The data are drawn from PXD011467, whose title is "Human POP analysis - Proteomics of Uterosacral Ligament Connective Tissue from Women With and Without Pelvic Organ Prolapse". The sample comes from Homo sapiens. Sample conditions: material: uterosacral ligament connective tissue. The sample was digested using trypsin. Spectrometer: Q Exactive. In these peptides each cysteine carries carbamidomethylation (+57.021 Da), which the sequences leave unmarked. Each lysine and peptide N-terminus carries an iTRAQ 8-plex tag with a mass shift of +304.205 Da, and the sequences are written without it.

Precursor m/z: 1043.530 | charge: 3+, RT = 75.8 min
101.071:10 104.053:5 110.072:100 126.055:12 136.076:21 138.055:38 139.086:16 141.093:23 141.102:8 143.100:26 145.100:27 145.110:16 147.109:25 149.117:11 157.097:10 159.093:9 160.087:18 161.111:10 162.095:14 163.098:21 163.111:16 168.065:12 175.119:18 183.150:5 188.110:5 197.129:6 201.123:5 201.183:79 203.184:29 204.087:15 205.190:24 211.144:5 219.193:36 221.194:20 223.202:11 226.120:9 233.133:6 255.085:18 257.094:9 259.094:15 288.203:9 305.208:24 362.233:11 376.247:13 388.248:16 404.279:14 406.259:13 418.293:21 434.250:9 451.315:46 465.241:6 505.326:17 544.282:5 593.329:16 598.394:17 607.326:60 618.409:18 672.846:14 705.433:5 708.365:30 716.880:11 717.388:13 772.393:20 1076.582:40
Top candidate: TVLSANADHMAQIEGLMDDVDFK (very strong)
Modified residues: only the fixed ones | Formula: C121[13C]14H218N34[15N]2O44S2 | Matched intensity: 31% | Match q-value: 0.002 | Source protein: Hypoxia up-regulated protein 1 (HYOU1, Q9Y4L1) | Position in protein: 318-340 | Species: Homo sapiens | Measured neutral mass: 3127.568 Da | Order not shown by the fragments: A5-D8, I13-F22
Labelled peaks: 101.071 [imm. Q], 104.053 [imm. M], 110.072 [imm. H], 406.259 [b1], 451.315 [y1], 505.326 [b2], 607.326 [b9++], 618.409 [b3], 672.846 [b10++], 705.433 [b4], 708.365 [b11++], 772.393 [b12++], 1076.582 [b8]